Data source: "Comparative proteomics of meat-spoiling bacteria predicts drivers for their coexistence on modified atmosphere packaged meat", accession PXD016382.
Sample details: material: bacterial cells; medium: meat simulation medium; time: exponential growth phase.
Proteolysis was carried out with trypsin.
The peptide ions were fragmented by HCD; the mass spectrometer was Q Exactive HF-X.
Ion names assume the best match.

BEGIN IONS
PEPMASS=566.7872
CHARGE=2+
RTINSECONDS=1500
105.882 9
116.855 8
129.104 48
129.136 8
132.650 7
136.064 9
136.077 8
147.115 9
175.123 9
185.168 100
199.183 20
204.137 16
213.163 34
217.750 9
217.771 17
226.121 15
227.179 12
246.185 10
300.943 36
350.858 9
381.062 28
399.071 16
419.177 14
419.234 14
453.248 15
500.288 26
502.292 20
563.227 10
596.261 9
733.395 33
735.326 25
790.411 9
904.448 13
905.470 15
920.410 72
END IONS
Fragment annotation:
- 147.12: y1
- 204.14: y2
- 735.33: y7
- 920.41: y9
- 213.16: b2
- 129.10: y1-H2O
- 185.17: a2
Sequences that fit:
* LVGQTADEN(+0.98)GK (0.95)
Modified residues: deamidation on N9
Formula: C46H77N13O20
Mass error: +16.8 ppm
Cleavages seen: 4 of 10
Species: Brochothrix thermosphacta
Measured neutral mass: 1131.560 Da